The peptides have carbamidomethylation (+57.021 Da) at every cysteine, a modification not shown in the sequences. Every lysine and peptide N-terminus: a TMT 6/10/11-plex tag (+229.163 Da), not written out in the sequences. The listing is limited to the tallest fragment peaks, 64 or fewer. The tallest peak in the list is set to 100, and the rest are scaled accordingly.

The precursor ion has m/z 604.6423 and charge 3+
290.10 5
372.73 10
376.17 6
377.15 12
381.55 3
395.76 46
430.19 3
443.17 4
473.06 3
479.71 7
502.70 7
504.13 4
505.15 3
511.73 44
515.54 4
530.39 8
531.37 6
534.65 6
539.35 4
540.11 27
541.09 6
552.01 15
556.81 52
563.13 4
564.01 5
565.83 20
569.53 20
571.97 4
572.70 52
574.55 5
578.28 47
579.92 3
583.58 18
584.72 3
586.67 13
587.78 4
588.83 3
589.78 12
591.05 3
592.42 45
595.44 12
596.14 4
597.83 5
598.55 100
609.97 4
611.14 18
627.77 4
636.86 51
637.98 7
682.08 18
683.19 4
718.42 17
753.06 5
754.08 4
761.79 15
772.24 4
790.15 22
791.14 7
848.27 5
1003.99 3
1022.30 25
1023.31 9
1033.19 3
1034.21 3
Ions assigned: 290.10 (y2+) | 540.11 (y4+) | 611.14 (y5+) | 682.08 (y6+) | 1022.30 (y10+) | 511.73 (y10++) | 790.15 (b5+) | 395.76 (b5++) | 479.71 (b7++) | 565.83 (b9++) | 636.86 (b11++) | 718.42 (b12++) | 761.79 (b13++) | 556.81 (b9-H2O++) | 377.15 (y3+ or y7++) | 592.42 (b10-H2O++ or b3+) | 598.55 (precursor-H2O+++) | 541.09 (y4+ isotope) | 683.19 (y6+ isotope) | 791.14 (b5+ isotope) | 1023.31 (y10+ isotope)
Best hit: YAQPTPATAAAYSDR, probability 99%
Modified residues: only the fixed ones | Elemental formula: C77[13C]4H123N20[15N]O26 | Calculated monoisotopic mass: 1810.9053 Da | Precursor mass error: -0.1 ppm | Cleavages seen: 7 of 14 | Residues the ladder does not order: Y1-T5, P6-A7, T8-A9, D14-R15

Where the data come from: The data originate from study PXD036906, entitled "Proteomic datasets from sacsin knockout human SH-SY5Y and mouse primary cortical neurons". organism=Mus musculus. Lysates acetone precipitated, reduced, alkylated, trypsin digested, TMT labelled and mixed, high pH reversed-phase fractionated into 24 concatenated fractions; nanoLC C18 on Orbitrap Fusion Lumos in SPS-MS3 mode. The protein sample was treated with trypsin for digestion. Note that fragmentation was by CID. MS2 resolution: low (0.5 m/z tolerance).